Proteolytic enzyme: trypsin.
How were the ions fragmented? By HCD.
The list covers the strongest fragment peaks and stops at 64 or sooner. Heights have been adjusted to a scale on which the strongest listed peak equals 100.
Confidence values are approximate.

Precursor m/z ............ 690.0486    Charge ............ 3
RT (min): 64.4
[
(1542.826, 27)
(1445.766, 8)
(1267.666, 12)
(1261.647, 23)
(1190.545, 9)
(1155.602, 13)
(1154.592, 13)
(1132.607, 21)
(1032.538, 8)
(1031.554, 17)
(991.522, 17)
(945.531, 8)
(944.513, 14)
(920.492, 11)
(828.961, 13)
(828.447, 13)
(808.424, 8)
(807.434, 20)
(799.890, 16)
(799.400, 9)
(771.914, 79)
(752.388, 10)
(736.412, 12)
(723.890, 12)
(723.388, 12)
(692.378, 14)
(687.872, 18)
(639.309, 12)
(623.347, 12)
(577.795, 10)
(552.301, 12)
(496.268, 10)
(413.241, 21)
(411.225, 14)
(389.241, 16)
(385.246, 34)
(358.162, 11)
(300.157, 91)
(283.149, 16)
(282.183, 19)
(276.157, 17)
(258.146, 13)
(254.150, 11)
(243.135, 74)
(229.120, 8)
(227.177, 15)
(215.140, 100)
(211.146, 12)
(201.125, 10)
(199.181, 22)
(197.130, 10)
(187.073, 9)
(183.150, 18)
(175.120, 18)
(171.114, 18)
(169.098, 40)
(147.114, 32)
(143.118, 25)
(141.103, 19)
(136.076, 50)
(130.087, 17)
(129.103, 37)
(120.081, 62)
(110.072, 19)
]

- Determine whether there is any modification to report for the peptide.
  Modifications to report: none.

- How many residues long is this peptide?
  Residue count: 19.

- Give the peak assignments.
  immonium H at 110.07 | y1-H2O+ at 129.10 | y1-NH3+ at 130.09 | immonium Y at 136.08 | int. PA-CO at 141.10 | int. GI-CO at 143.12 | y1+ at 147.11 | int. PA at 169.10 | int. GI at 171.11 | int. IP-CO at 183.15 | int. EG at 187.07 | int. II-CO at 199.18 | int. IP at 211.15 | a2+ at 215.14 | int. II at 227.18 | b2+ at 243.14 | y2-H2O+ at 258.15 | y2+ at 276.16 | int. IPA at 282.18 | b3+ at 300.16 | a4+ at 385.25 | y3+ at 389.24 | int. PALE at 411.23 | b4+ at 413.24 | y4+ at 552.30 | y5+ at 623.35 | y12++ at 687.87 | y13++ at 723.39 | y13++ iso1 at 723.89 | y14++ at 771.91 | y15++ at 828.45 | y8+ at 944.51 | y9+ at 1031.55 | y10+ at 1132.61 | y11+ at 1261.65 | y13+ at 1445.77 | y14+ at 1542.83

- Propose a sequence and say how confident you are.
  LEGIIPALETSHALAYLEK (confidence 0.99)

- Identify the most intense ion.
  The ion a2+ gives the peak at m/z 215.140; it corresponds to the first 2 residues (LE), charge 1+, minus CO.